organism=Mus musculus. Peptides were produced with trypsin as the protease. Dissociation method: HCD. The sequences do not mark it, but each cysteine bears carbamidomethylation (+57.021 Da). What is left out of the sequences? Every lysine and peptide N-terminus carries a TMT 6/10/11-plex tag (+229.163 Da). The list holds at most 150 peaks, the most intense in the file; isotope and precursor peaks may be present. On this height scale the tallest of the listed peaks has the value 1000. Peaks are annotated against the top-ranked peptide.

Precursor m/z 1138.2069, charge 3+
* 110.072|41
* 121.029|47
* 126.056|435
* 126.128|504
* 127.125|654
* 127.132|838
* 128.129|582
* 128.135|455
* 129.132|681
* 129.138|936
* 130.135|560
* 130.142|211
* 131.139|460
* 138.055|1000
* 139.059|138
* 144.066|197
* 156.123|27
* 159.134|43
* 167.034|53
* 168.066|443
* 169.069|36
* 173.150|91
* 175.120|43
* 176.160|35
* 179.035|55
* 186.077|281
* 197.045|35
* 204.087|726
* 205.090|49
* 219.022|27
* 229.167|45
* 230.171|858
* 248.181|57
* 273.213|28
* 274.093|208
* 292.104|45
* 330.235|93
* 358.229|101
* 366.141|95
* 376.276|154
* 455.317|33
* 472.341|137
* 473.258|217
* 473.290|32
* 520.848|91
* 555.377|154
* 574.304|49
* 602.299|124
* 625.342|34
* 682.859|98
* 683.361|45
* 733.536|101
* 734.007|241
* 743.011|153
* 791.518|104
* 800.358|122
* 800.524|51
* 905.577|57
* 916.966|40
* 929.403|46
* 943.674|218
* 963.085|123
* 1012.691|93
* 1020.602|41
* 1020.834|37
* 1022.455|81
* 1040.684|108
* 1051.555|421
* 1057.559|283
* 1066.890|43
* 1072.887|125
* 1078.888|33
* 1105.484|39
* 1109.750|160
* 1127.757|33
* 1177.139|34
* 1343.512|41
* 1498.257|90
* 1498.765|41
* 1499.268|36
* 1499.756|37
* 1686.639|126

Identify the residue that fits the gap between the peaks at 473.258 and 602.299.
The separation is 129.041, consistent with glutamate (E) at residue mass 129.043.

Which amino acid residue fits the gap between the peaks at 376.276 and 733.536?
The separation is 357.260, consistent with lysine (K) with a TMT 6/10/11-plex tag at residue mass 357.258.

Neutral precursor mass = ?
Taking the proton mass 1.00728 off the m/z and then multiplying by 3 gives 3411.599 Da.

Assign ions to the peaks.
126.128 reporter ion | 127.125 reporter ion | 127.132 reporter ion | 128.129 reporter ion | 128.135 reporter ion | 129.132 reporter ion | 129.138 reporter ion | 130.135 reporter ion | 130.142 reporter ion | 131.139 reporter ion | 230.171 cleaved tag | 330.235 a1 | 358.229 b1 | 376.276 y1 | 472.341 y4²⁺ | 473.258 b2 | 555.377 y6-H3PO4²⁺ | 574.304 a3 | 602.299 b3 | 733.536 y2 | 734.007 y7-H3PO4²⁺ | 791.518 y8-H3PO4²⁺ | 905.577 y10-H3PO4²⁺ | 929.403 b6-CH4SO | 943.674 y4 | 963.085 y11-H3PO4²⁺ | 1012.691 y5-H3PO4 | 1020.602 y12-H3PO4²⁺ | 1109.750 y6-H3PO4

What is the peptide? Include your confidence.
QDEM(ox)DES(ph)DDDLDDKPS(ph)PIKK
Chance of being right: 99%